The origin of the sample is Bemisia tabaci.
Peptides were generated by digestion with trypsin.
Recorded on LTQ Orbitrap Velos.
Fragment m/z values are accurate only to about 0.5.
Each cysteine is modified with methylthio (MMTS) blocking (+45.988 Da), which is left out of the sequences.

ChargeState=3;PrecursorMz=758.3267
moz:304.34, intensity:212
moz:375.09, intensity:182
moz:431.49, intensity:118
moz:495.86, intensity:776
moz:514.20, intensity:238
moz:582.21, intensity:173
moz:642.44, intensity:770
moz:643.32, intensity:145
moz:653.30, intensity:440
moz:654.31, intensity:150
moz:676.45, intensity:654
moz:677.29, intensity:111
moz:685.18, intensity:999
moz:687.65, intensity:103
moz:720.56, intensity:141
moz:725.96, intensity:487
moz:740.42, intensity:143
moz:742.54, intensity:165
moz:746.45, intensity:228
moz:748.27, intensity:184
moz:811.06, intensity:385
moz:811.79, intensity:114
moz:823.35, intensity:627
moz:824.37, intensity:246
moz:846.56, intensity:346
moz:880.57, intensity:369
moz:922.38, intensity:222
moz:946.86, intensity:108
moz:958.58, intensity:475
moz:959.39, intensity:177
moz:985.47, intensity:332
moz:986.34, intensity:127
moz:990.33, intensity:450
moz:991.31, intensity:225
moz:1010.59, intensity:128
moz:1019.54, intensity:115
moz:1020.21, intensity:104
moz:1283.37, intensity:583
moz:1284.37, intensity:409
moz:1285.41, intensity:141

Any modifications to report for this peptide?
No reportable modification.

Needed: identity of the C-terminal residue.
It is arginine (R).

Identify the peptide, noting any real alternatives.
{"CAHGVPHLEPCDVGLAYDER": "99%"}

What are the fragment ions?
b7²⁺ 375.09
b8²⁺ 431.49
b9²⁺ 495.86
b5 514.20
y4 582.21
y11²⁺ 642.44
y5 653.30
y5 13C 654.31
b12²⁺ 676.45
y18³⁺ 685.18
b13²⁺ 725.96
b7 748.27
b15²⁺ 811.06
y7 823.35
y7 13C 824.37
b16²⁺ 846.56
y15²⁺ 880.57
y8 922.38
y17²⁺ 958.58
b18²⁺ 985.47
b9 990.33
b9 13C 991.31
y9-H2O 1019.54
y11 1283.37
y11 13C 1284.37